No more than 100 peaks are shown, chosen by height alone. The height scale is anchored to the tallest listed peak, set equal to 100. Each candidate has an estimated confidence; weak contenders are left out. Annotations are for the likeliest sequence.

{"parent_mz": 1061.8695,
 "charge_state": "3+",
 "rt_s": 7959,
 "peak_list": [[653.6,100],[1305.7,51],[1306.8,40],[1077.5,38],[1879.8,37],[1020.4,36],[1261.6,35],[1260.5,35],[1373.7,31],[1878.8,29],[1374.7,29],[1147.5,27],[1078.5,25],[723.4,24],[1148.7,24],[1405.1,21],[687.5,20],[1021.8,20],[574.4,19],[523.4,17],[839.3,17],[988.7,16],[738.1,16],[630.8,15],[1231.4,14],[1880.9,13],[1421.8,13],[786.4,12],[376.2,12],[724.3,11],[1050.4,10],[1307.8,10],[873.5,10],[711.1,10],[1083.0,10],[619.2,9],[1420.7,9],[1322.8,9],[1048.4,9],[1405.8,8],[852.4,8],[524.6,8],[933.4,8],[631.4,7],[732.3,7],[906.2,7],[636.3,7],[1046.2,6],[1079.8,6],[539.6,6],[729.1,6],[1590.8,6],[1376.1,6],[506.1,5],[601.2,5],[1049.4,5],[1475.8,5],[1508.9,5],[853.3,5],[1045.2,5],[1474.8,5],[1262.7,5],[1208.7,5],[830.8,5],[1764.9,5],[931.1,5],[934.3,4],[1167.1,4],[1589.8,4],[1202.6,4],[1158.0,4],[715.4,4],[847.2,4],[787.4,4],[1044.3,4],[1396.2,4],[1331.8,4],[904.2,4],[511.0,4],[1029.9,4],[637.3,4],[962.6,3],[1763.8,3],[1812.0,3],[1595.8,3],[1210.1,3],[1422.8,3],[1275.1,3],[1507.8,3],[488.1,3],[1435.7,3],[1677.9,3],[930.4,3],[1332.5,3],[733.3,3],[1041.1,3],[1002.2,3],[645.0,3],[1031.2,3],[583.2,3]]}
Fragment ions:
376.2 → y1+ +K(tmt)
523.4 → y2+ +F
636.3 → y3+ +L
723.4 → y4+ +S
852.4 → y5+ +E
1020.4 → y7+ +PA
1077.5 → y8+ +G
1208.7 → y9+ +M
1305.7 → y10+ +P
653.6 → y10++
1420.7 → y11+ +D
1507.8 → y12+ +S
962.6 → y16++
715.4 → b4+
933.4 → b6+ +AF
1048.4 → b7+ +D
524.6 → b7++
1147.5 → b8+ +V
574.4 → b8++
1260.5 → b9+ +I
630.8 → b9++
1373.7 → b10+ +I
687.5 → b10++
1474.8 → b11+ +T
1589.8 → b12+ +D
839.3 → b13++ +S
1763.8 → b14+ +S
1878.8 → b15+ +D
988.7 → b16++ +P
1231.4 → b21++
619.2 → y3-NH3+
583.2 → b3-NH3+
873.5 → b14-H2O++
786.4 → b5+ or b12-H2O++
637.3 → y3+ isotope
724.3 → y4+ isotope
853.3 → y5+ isotope
934.3 → b6+ isotope
1049.4 → b7+ isotope
1078.5 → y8+ isotope
1306.8 → y10+ isotope
1374.7 → b10+ isotope
1475.8 → b11+ isotope
1879.8 → b15+ isotope
Likeliest peptide: (tmt)-QNQDAFDVIITDSSDPMGPAESLFK(tmt)
Reliability: 0.99
Alternatives: none found
Modifications: a TMT 6/10/11-plex tag on the N-terminus and a TMT 6/10/11-plex tag on K25; Calculated mass: 3182.5847 Da; Precursor mass error: +0.6 ppm; Intensity explained: 67%; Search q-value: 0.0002; Protein match: Spermidine synthase (Srm, Q64674); Residues: 162-186

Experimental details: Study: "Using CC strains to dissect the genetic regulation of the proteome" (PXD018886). Sample from Mus musculus. Recorded for this sample: material: liver; strain: Collaborative Cross inbred strains (mixed); mixed: 10 Collaborative Cross mice of both sexes plus pooled reference channel. For digestion, trypsin was used. Acquisition: CID on Orbitrap Fusion Lumos. Fragments were measured at unit resolution, so match them within 0.5 m/z.